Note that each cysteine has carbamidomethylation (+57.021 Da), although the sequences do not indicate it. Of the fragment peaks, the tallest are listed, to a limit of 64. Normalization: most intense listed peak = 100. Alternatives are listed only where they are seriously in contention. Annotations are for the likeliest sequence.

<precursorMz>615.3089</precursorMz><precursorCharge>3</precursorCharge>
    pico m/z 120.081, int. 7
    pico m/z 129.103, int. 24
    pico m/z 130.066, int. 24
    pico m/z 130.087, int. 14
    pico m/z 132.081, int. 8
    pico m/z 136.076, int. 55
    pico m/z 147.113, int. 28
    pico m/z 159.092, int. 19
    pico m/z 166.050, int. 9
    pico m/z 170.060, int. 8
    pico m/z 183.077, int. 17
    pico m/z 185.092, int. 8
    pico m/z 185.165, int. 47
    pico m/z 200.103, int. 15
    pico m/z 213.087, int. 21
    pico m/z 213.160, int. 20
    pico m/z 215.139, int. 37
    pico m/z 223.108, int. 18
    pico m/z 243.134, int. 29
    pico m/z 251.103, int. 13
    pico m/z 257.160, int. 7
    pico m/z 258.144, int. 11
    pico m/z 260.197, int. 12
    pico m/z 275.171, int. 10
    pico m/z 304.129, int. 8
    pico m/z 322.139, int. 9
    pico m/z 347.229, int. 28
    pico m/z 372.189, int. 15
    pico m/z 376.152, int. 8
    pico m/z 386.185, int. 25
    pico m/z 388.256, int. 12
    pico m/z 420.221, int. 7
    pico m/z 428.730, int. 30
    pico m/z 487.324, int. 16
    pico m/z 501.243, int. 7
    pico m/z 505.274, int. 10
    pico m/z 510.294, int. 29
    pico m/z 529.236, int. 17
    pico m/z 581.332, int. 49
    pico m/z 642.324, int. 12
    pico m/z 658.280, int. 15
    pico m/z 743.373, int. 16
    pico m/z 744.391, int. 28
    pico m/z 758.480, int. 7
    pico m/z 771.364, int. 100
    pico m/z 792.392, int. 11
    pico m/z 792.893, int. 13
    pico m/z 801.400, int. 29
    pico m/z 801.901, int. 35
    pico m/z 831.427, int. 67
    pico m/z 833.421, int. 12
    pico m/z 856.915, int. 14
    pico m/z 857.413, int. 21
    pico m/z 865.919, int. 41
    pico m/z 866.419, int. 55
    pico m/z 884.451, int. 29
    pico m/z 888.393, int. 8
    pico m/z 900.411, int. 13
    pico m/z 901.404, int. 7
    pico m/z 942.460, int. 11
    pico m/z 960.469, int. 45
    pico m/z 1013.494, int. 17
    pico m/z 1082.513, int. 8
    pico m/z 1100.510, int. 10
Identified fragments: y1 +K at 147.113 | y2 +L at 260.197 | y3 +S at 347.229 | y4 +Y at 510.294 | y5 +A at 581.332 | y6 +Y at 744.391 | y7 +S at 831.427 | y8 +E at 960.469 | b5 at 642.324 | b6 +E at 771.364 | b6^2 at 386.185 | b7 +L at 884.451 | b8 +E at 1013.494 | b9 +S at 1100.510 | y1-H2O at 129.103 | y1-NH3 at 130.087 | y8-H2O at 942.460 | b9-H2O at 1082.513 | a2 at 243.134 | a6 at 743.373 | internal SY-CO at 223.108 | internal SY at 251.103 | internal SYA-H2O at 304.129 | internal SYA at 322.139 | internal TRNE at 501.243 | Y immonium at 136.076
Call: [Acetyl]-IDTRNELESYAYSLK (prob. 99%)
Modifications: acetylation on the N-terminus | Calculated mass: 1842.9000 Da | Precursor mass error: +2.7 ppm | Explained intensity: 51% | Bonds covered: 10 of 14 | Protein match: Endoplasmic reticulum chaperone BiP (HSPA5, P11021) | Position in protein: 559-573 | Species: Homo sapiens | Order taken from the database: I1-N5

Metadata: The sample comes from Homo sapiens. The digesting enzyme was trypsin. Dissociation method: HCD.